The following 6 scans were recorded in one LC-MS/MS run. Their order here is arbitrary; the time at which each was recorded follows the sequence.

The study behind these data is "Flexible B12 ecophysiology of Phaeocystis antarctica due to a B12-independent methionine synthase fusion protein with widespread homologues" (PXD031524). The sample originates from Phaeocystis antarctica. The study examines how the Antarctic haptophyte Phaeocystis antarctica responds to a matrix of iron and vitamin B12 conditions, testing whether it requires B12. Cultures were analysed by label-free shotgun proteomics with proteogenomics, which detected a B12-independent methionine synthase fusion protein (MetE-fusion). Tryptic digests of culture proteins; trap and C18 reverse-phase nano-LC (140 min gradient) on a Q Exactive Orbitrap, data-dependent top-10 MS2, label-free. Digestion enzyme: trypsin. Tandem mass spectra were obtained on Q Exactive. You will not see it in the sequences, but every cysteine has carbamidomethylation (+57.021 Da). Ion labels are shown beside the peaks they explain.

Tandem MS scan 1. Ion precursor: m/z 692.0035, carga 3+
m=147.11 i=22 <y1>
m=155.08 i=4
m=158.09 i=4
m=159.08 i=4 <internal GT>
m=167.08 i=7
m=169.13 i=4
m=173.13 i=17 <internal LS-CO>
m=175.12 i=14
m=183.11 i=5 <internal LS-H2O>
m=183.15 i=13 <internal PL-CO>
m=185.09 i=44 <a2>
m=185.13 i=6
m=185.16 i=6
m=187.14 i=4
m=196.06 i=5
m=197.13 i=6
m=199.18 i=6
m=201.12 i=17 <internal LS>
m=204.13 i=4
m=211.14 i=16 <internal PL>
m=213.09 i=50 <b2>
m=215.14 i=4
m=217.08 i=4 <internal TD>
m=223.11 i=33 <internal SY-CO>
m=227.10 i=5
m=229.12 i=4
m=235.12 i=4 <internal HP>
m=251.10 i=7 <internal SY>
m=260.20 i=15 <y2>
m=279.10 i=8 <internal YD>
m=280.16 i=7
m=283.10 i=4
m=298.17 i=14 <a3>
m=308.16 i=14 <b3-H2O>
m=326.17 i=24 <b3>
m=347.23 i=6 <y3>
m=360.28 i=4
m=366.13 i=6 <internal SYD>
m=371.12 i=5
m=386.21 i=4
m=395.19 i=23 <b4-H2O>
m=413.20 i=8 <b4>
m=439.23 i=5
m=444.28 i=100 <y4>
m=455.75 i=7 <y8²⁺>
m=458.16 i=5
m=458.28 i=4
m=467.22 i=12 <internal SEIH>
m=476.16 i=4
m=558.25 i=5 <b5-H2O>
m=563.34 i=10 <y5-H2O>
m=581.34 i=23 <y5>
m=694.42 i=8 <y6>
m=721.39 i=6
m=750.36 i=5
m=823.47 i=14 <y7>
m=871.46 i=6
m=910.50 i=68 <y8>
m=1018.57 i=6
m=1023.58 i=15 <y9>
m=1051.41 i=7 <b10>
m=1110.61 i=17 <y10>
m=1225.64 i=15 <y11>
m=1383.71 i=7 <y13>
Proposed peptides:
1. DPLSYDGTDSISEIHPSIK (0.99)
RT: 66.2 min

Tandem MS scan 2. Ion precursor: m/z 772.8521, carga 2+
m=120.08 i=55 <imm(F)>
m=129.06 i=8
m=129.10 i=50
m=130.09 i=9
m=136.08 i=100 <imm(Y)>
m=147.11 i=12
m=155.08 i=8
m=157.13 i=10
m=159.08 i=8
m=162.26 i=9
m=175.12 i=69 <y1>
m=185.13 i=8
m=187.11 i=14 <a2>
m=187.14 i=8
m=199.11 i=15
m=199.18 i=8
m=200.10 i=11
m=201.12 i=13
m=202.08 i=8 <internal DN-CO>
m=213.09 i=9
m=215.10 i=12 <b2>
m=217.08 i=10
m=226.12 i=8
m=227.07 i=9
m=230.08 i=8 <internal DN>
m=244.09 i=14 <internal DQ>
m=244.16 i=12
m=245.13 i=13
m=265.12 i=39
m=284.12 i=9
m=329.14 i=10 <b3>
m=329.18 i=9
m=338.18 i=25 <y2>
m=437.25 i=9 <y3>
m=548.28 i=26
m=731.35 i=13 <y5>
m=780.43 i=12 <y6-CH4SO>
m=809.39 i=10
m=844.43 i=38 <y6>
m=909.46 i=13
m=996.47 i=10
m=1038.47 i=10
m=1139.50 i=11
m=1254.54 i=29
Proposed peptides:
1. VDNDQELFM(ox)VYR (0.90)
RT: 64.6 min

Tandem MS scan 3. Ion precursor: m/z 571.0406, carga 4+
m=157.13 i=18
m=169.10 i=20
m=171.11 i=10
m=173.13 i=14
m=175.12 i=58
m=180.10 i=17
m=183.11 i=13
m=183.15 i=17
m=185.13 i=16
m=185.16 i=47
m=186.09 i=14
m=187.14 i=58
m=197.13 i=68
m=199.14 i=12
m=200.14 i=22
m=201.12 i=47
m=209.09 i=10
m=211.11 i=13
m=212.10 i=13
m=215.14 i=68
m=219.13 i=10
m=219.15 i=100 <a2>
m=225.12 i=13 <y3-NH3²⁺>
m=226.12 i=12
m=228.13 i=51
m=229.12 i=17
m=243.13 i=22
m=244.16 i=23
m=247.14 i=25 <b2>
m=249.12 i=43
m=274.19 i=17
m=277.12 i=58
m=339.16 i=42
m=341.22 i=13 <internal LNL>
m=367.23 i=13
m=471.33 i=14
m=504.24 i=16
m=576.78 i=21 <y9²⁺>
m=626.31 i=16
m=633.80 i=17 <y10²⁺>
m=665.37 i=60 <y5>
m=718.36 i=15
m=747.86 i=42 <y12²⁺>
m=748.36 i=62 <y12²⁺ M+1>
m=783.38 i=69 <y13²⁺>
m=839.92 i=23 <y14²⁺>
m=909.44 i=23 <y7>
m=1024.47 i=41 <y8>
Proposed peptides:
1. VFELNLADLNKDEDQAYRK (0.99)
RT: 79.6 min

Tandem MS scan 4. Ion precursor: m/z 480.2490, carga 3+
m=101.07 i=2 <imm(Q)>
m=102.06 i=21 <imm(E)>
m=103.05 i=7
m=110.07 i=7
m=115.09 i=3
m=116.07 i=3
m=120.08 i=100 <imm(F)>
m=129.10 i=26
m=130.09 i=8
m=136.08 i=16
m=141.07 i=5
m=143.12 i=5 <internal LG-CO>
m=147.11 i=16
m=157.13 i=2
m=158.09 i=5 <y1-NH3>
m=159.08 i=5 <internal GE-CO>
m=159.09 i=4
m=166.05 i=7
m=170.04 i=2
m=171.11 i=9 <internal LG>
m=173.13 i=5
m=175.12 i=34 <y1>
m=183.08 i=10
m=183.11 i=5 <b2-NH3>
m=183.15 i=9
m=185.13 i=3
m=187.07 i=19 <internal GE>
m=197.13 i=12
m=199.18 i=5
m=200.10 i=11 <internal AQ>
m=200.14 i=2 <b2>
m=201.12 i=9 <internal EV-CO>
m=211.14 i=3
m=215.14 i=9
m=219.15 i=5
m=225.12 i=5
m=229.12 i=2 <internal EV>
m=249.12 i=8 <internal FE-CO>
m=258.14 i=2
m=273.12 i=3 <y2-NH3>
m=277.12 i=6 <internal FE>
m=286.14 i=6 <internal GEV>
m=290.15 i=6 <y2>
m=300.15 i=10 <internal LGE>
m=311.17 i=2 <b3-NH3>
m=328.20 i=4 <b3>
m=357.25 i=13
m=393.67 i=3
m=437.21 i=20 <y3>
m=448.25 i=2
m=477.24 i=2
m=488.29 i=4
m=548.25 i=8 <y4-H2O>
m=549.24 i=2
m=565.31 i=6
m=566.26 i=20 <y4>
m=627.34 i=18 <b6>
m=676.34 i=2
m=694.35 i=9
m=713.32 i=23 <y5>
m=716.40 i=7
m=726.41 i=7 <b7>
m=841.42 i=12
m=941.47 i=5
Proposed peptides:
1. KAQLGEVFEFDR (0.99)
RT: 69.8 min

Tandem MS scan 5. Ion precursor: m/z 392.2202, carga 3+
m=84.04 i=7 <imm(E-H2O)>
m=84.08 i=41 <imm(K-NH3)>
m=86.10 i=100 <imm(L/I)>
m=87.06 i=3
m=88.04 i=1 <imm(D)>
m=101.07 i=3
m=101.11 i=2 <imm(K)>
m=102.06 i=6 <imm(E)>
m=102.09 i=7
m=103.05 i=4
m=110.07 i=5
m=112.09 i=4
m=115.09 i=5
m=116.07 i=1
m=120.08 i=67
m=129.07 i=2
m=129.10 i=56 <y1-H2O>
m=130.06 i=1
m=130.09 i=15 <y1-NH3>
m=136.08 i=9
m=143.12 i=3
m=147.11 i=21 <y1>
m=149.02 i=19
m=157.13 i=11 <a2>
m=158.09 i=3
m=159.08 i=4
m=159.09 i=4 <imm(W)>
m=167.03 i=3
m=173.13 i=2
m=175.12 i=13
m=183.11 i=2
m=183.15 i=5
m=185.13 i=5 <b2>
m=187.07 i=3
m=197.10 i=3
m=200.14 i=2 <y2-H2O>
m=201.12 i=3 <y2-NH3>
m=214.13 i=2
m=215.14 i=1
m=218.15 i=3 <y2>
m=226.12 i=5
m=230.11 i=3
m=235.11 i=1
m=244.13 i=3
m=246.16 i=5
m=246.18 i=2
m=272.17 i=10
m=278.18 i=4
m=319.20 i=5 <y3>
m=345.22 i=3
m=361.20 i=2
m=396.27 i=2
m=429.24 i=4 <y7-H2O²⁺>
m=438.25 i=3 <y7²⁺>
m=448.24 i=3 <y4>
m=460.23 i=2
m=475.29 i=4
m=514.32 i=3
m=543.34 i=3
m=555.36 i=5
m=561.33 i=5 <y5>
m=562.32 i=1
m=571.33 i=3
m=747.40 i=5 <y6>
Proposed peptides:
1. IADKWIETAK (0.99)
RT: 40.5 min

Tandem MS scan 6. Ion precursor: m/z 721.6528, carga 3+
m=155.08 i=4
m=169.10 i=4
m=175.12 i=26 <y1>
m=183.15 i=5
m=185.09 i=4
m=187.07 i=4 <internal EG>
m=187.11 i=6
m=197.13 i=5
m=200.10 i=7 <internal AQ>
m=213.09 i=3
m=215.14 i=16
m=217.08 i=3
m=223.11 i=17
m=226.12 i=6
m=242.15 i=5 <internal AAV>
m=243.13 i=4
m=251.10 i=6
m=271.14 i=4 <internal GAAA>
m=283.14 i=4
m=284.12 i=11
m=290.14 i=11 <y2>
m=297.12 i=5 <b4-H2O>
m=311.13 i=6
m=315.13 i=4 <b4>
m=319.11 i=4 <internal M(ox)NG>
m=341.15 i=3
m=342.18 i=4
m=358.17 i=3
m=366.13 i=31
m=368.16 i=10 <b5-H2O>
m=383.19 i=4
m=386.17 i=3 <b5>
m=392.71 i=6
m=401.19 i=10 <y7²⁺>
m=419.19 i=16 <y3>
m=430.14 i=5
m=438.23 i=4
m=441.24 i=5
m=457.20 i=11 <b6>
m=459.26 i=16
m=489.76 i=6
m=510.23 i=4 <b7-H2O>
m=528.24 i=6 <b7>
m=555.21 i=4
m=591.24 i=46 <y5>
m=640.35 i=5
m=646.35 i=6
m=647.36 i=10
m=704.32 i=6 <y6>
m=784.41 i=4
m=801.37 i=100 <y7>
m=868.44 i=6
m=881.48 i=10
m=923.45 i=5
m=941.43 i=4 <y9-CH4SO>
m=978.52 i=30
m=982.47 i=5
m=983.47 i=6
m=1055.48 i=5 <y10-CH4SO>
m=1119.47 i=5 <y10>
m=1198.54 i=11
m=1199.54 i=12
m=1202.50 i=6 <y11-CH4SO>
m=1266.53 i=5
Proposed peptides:
1. GAEGAAAAVAQM(ox)NGM(ox)PLGDEDR (0.99)
RT: 40.4 min